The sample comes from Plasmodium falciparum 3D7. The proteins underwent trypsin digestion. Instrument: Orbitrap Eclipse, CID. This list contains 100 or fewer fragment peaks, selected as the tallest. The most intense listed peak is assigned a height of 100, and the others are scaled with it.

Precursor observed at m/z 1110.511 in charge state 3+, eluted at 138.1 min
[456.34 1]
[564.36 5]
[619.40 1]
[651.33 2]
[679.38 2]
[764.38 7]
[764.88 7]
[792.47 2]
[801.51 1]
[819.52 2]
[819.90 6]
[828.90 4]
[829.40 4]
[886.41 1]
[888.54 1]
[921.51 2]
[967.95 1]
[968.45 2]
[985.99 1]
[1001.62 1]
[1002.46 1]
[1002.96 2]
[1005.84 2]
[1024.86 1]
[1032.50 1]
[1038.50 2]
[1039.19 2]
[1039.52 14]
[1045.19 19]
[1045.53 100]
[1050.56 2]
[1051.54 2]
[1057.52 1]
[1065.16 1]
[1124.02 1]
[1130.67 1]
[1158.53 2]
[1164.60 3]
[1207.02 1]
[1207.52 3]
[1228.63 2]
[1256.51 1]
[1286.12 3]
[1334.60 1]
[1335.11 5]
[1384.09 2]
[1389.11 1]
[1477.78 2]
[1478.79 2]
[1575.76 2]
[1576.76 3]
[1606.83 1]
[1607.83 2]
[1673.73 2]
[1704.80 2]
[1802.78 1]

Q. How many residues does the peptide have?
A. 23 residues long.

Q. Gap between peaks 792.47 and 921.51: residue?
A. The spacing comes out at 129.04. That corresponds to glutamate (E), residue mass 129.04.

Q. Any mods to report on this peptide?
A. Yes, specifically a TMT 6/10/11-plex tag on the N-terminus, phosphorylation on S6, phosphorylation on S9 and a TMT 6/10/11-plex tag on K22.

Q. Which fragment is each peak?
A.
m/z 564.36: y3
m/z 679.38: y4
m/z 792.47: y5
m/z 921.51: y6
m/z 1050.56: y7
m/z 1164.60: y8
m/z 651.33: y9^2
m/z 764.38: y11^2
m/z 828.90: y12^2
m/z 886.41: y13^2
m/z 967.95: y14^2
m/z 456.34: b2
m/z 619.40: b3
m/z 819.52: b5
m/z 1673.73: b11
m/z 1802.78: b12
m/z 819.90: y12-H2O^2
m/z 1002.46: y15-H3PO4^2
m/z 1207.02: y18-H3PO4^2
m/z 801.51: b5-H2O
m/z 888.54: b6-H3PO4
m/z 1001.62: b7-H3PO4
m/z 1130.67: b8-H3PO4
m/z 1575.76: b11-H3PO4
m/z 1704.80: b12-H3PO4
m/z 1334.60: b20-H3PO4^2
m/z 764.88: y11^2 iso1
m/z 829.40: y12^2 iso1
m/z 968.45: y14^2 iso1
m/z 1002.96: y15-H3PO4^2 iso1
m/z 1207.52: y18-H3PO4^2 iso1
m/z 1576.76: b11-H3PO4 iso1

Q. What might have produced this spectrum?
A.
#1 [TMT6plex]-LLYSIS[Phospho]LES[Phospho]YDEPEHNEELDSK[TMT6plex]T (confidence 0.98)

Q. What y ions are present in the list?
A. y3, y4, y5, y6, y7, y8, y9, y11, y12, y13 and y14.

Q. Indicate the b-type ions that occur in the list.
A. b2, b3, b5, b11 and b12.

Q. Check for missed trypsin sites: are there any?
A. Cleavage was missed after K22, for a total of 1.

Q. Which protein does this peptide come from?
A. START domain-containing protein (PF3D7_0911100, Q8I341), residues 1143 to 1165.